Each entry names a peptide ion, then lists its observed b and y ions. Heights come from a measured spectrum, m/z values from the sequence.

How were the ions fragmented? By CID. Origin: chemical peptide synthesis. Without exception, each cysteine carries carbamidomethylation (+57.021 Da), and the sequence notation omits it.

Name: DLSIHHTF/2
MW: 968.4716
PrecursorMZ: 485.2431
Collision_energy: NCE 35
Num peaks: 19
166.086 35 y1
229.118 27 b2
267.134 19 y2
271.130 3 y4^2+
283.650 2 b5^2+
316.150 13 b3
327.672 6 y5^2+
352.180 7 b6^2+
371.188 75 y6^2+
402.704 100 b7^2+
404.193 20 y3
427.730 76 y7^2+
429.234 19 b4
541.252 34 y4
566.293 11 b5
654.336 22 y5
703.352 23 b6
741.368 74 y6
804.400 29 b7

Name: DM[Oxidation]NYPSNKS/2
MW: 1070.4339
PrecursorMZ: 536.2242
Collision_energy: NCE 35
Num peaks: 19
218.114 1 y4^2+
234.145 11 y2
263.070 32 b2
348.172 14 y6^2+
348.188 14 y3
377.113 32 b3
405.193 16 y7^2+
435.220 23 y4
478.711 56 y8^2+
483.703 100 b8^2+
532.273 1 y5
540.176 19 b4
637.229 10 b5
695.336 26 y6
724.261 11 b6
809.379 45 y7
838.304 18 b7
956.414 1 y8
966.399 8 b8

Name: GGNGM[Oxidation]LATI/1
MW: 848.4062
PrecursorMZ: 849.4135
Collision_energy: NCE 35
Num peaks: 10
286.115 1 b4
304.187 1 y3
417.271 2 y4
433.150 8 b5
546.234 33 b6
564.306 5 y5
617.271 100 b7
621.328 8 y6
718.319 90 b8
735.371 8 y7

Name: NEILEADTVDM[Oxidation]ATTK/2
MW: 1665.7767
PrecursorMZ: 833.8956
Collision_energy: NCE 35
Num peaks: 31
244.093 9 b2
248.160 8 y2
349.208 17 y3
357.177 49 b3
391.192 2 y7^2+
420.245 14 y4
470.261 25 b4
499.229 1 y9^2+
567.281 22 y5
599.269 27 y11^2+
599.304 27 b5
670.341 30 b6
682.308 100 y6
712.353 33 y13^2+
776.874 13 y14^2+
781.376 37 y7
785.368 29 b7
882.424 44 y8
886.415 23 b8
985.484 27 b9
997.451 74 y9
1068.488 88 y10
1100.511 13 b10
1197.530 85 y11
1247.546 14 b11
1310.614 80 y12
1318.583 22 b12
1419.631 27 b13
1423.698 20 y13
1520.678 5 b14
1552.741 1 y14

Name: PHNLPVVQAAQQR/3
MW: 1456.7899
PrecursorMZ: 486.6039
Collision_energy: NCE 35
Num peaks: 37
152.092 1 y2^2+
175.085 3 b3^2+
175.119 3 y1
216.122 2 y3^2+
235.119 1 b2
251.640 3 y4^2+
280.153 2 b5^2+
287.159 7 y5^2+
303.178 13 y2
329.687 6 b6^2+
349.162 1 b3
351.188 26 y6^2+
379.221 51 b7^2+
400.722 24 y7^2+
431.236 25 y3
443.251 80 b8^2+
450.257 2 y8^2+
462.246 12 b4
478.769 100 b9^2+
498.783 9 y9^2+
502.273 60 y4
514.288 36 b10^2+
559.299 1 b5
573.310 52 y5
578.317 24 b11^2+
612.346 2 y11^2+
642.346 12 b12^2+
658.367 32 b6
680.876 1 y12^2+
701.369 31 y6
757.436 21 b7
800.437 4 y7
885.494 5 b8
899.506 1 y8
956.531 1 b9
1027.568 1 b10
1155.627 1 b11

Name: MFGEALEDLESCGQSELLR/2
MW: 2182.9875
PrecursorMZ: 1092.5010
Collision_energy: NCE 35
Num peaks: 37
336.138 1 b3
401.287 9 y3
465.180 3 b4
525.256 1 y9^2+
530.330 7 y4
536.217 3 b5
617.362 24 y5
646.319 1 y11^2+
649.301 7 b6
703.833 1 y12^2+
745.420 7 y6
768.354 1 y13^2+
778.344 9 b7
802.442 39 y7
824.896 1 y14^2+
860.415 1 y15^2+
893.371 14 b8
924.936 1 y16^2+
953.447 9 y17^2+
962.472 40 y8
1006.455 18 b9
1049.504 100 y9
1135.498 25 b10
1178.547 59 y10
1222.530 11 b11
1291.631 27 y11
1382.560 10 b12
1406.658 46 y12
1439.582 3 b13
1535.701 36 y13
1567.640 13 b14
1648.785 16 y14
1654.672 3 b15
1719.822 8 y15
1783.715 5 b16
1896.799 4 b17
1905.886 1 y17

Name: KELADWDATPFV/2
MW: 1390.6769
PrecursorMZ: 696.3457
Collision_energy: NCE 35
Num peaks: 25
258.145 1 b2
265.155 4 y2
362.207 54 y3
371.229 1 b3
372.190 1 b6^2+
442.266 3 b4
463.255 8 y4
465.222 1 b8^2+
515.746 1 b9^2+
534.292 1 y5
557.293 6 b5
564.272 4 b10^2+
637.806 15 b11^2+
649.319 5 y6
743.372 11 b6
835.398 5 y7
858.399 5 b7
929.436 12 b8
950.425 2 y8
1021.463 2 y9
1030.484 100 b9
1127.537 1 b10
1134.547 1 y10
1263.589 1 y11
1274.605 1 b11

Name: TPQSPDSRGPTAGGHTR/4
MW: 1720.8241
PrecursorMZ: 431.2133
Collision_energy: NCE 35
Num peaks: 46
157.421 1 y4^3+
175.119 1 y1
199.108 1 b2
200.107 1 y6^3+
207.116 1 y3^2+
235.627 1 y4^2+
264.138 2 y5^2+
266.140 1 y8^3+
276.167 1 y2
299.656 1 y6^2+
327.166 1 b3
337.181 1 y10^3+
350.180 1 y7^2+
366.192 100 y11^3+
398.707 1 y8^2+
404.534 1 y12^3+
413.226 1 y3
414.198 1 b4
435.209 1 b8^2+
436.885 2 y13^3+
463.720 1 b9^2+
465.896 7 y14^3+
470.247 1 y4
482.896 1 b15^3+
505.268 1 y10^2+
508.582 1 y15^3+
511.251 1 b5
512.246 1 b10^2+
516.578 1 b16^3+
527.268 2 y5
540.933 3 y16^3+
548.784 1 y11^2+
562.770 1 b11^2+
598.289 1 b12^2+
598.306 1 y6
606.297 1 y12^2+
626.278 18 b6
654.824 2 y13^2+
655.310 2 b14^2+
698.340 1 y14^2+
699.353 1 y7
713.310 1 b7
762.369 1 y15^2+
853.427 1 y9
869.411 1 b8
926.433 1 b9

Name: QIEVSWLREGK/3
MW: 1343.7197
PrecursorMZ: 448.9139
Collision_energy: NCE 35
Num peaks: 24
147.113 3 y1
167.092 1 y3^2+
204.134 48 y2
242.150 5 b2
245.143 4 y4^2+
301.685 17 y5^2+
333.177 3 y3
371.193 2 b3
470.261 1 b4
487.775 100 y8^2+
489.278 16 y4
506.782 2 b8^2+
552.296 99 y9^2+
557.293 16 b5
571.304 14 b9^2+
599.814 50 b10^2+
602.362 18 y5
608.838 5 y10^2+
743.372 1 b6
788.441 5 y6
856.456 1 b7
875.473 2 y7
974.542 1 y8
1012.557 1 b8

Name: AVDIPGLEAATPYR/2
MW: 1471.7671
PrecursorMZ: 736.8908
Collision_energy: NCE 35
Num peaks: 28
286.140 16 b3
338.182 1 y2
399.224 15 b4
404.203 1 y7^2+
435.235 21 y3
460.745 1 y8^2+
489.256 1 y9^2+
496.277 2 b5
536.283 16 y4
537.783 16 y10^2+
553.298 1 b6
594.325 6 y11^2+
607.320 5 y5
666.382 3 b7
678.357 7 y6
701.372 1 y13^2+
795.425 4 b8
807.400 10 y7
866.462 4 b9
920.484 2 y8
937.499 15 b10
977.505 3 y9
1038.547 16 b11
1074.558 100 y10
1187.642 1 y11
1298.663 1 b13
1302.669 2 y12
1401.737 1 y13

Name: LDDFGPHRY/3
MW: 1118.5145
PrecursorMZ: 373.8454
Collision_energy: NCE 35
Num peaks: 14
169.595 1 y2^2+
229.118 1 b2
344.145 27 b3
391.677 1 b7^2+
469.728 1 b8^2+
475.241 3 y3
491.214 1 b4
503.723 100 y8^2+
548.235 1 b5
572.294 8 y4
629.315 11 y5
645.288 1 b6
776.384 1 y6
782.347 1 b7

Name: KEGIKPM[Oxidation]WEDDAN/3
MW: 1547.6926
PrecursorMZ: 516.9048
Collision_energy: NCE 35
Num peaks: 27
158.087 1 b3^2+
204.098 1 y2
258.145 1 b2
278.676 1 b5^2+
315.166 1 b3
319.125 1 y3
327.203 1 b6^2+
400.720 1 b7^2+
428.250 3 b4
434.152 1 y4
493.760 3 b8^2+
556.345 1 b5
558.281 5 b9^2+
561.232 1 y9^2+
563.194 1 y5
615.795 3 b10^2+
646.285 1 y11^2+
653.398 1 b6
673.308 17 b11^2+
708.827 100 b12^2+
749.274 1 y6
800.433 1 b7
896.309 1 y7
986.513 1 b8
993.362 1 y8
1230.582 1 b10
1234.541 1 y10